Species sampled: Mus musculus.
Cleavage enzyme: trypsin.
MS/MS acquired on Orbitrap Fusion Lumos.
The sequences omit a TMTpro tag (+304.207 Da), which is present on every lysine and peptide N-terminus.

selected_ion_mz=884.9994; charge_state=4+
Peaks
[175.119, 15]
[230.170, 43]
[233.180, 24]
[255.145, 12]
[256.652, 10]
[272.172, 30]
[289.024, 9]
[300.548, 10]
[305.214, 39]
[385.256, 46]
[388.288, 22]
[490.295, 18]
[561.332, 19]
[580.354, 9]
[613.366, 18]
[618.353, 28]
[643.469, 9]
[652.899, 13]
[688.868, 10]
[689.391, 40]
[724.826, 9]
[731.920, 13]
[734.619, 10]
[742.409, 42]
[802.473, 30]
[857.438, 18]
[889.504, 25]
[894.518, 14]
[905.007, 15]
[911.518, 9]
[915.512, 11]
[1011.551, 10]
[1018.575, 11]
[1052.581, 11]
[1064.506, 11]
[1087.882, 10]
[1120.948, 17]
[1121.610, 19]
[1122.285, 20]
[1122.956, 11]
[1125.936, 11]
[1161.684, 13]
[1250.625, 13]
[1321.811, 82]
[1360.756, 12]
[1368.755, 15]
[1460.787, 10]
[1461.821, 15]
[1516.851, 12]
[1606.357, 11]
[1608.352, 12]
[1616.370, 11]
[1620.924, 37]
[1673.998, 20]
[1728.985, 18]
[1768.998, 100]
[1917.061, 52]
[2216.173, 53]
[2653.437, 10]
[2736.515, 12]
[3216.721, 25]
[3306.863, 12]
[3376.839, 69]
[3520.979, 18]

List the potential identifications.
1. NAAGAISKPSDSTGPITAKDEVELPR 99%

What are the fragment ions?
{"1768.998": "precursor²⁺", "1321.811": "b8", "2216.173": "y18", "1917.061": "y15", "385.256": "y3", "742.409": "y6", "689.391": "b5", "305.214": "whole tag", "1620.924": "b11", "272.172": "y2", "802.473": "b6", "618.353": "b4", "889.504": "b7", "561.332": "b3", "490.295": "b2", "613.366": "y5", "1728.985": "y13", "857.438": "y7", "1461.821": "y10", "175.119": "y1", "905.007": "b13²⁺", "652.899": "b8-NH3²⁺", "255.145": "y2-NH3", "915.512": "y14²⁺"}

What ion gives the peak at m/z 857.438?
The annotation at m/z 857.438 is y7, which stands for the last 7 residues (DEVELPR), charge 1+.

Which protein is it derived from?
Titin (Ttn, A2ASS6), residues 25388 to 25413.

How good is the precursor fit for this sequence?
That is an error of +0.5 ppm, since the calculated m/z is 884.9990.